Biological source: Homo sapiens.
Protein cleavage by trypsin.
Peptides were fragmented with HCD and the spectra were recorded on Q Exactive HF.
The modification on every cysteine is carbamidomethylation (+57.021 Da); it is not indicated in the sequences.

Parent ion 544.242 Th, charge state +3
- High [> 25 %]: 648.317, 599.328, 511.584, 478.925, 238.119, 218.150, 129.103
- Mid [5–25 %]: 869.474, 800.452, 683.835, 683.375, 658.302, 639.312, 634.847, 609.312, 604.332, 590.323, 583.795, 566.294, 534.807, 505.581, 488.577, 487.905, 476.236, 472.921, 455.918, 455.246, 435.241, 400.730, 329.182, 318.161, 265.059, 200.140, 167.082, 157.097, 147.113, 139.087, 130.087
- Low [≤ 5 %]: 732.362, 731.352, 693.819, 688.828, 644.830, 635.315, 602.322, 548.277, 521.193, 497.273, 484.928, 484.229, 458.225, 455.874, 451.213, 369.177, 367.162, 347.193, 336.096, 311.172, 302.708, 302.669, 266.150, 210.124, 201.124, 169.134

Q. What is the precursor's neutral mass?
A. Using (m/z − 1.00728) × 3, the mass is 1629.704 Da.

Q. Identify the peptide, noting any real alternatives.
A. S(+79.97)PAEAKS(+79.97)PVKEEAK, probability 99%

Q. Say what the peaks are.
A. 238.119 is b3-H3PO4+ | 511.584 is p-H3PO4+++ | 129.103 is y1-H2O+ | 599.328 is y11-H3PO4++ | 218.150 is y2+ | 648.317 is y11++ | 435.241 is y8-H3PO4++ | 400.730 is y7++ | 488.577 is y13+++ | 639.312 is y11-H2O++ | 167.082 is b2-H3PO4+ | 147.113 is y1+ | 634.847 is y12-H3PO4++ | 800.452 is y7+ | 683.835 is y12++ | 604.332 is y5+ | 130.087 is y1-NH3+ | 566.294 is b6-H3PO4+ | 869.474 is y8-H3PO4+ | 583.795 is y10++ | 658.302 is b12-H3PO4++ | 329.182 is y3-H2O+ | 200.140 is y2-H2O+ | 534.807 is y10-H3PO4++ | 476.236 is y4+ | 683.375 is y13-H3PO4++ | 265.059 is b2+ | 732.362 is y13++ | 497.273 is internal PAEAK | 693.819 is b13-H3PO4++ | 336.096 is b3+ | 458.225 is y4-H2O+ | 369.177 is internal PAEA | 548.277 is y9++ | 302.669 is y5++ | 367.162 is b4-H3PO4+ | 347.193 is y3+ | 201.124 is y2-NH3+ | 484.229 is y8++